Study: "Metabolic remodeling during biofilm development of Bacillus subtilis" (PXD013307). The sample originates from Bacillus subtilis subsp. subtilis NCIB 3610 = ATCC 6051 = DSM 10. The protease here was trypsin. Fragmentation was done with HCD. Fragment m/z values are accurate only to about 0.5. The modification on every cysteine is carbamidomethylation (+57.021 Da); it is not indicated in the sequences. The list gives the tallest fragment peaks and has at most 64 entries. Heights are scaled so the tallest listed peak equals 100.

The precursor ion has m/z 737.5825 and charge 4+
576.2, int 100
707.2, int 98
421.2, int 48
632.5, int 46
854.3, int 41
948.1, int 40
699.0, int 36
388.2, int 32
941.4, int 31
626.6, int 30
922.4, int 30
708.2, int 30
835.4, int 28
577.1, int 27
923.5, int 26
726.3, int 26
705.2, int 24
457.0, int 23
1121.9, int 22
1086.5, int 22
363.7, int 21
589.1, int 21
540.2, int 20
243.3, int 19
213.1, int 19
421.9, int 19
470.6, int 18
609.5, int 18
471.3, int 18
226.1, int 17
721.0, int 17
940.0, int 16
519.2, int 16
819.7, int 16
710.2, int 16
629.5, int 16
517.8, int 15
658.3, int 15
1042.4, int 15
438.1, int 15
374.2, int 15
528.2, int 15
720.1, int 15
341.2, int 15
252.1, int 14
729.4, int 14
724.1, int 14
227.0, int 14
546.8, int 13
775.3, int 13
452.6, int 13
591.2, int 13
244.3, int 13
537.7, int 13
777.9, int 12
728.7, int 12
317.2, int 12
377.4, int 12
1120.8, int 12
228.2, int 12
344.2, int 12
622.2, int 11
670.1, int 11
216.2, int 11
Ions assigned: y3 +AAR = 317.2; y4 +A = 388.2; y5 +M = 519.2; y6 +G = 576.2; y9 +GAM = 835.4; y10 +S = 922.4; b6 = 726.3; b6++ = 363.7; b7++ +D = 421.2; b2-H2O = 226.1; b17-H2O++ = 948.1; y7 or b12++ = 707.2; y6 M+1 = 577.1
Suggested sequence: RSESEHDVWETGHSSTSLSGAMGMAAAR, 99%
PTMs: none | Chemical formula: C119H187N39O45S2 | Monoisotopic mass: 2946.2985 Da | Precursor mass error: +0.8 ppm | Explained intensity: 35% | Backbone bonds with an ion: 8 of 27 | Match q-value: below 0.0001 | Measured neutral mass: 2946.301 Da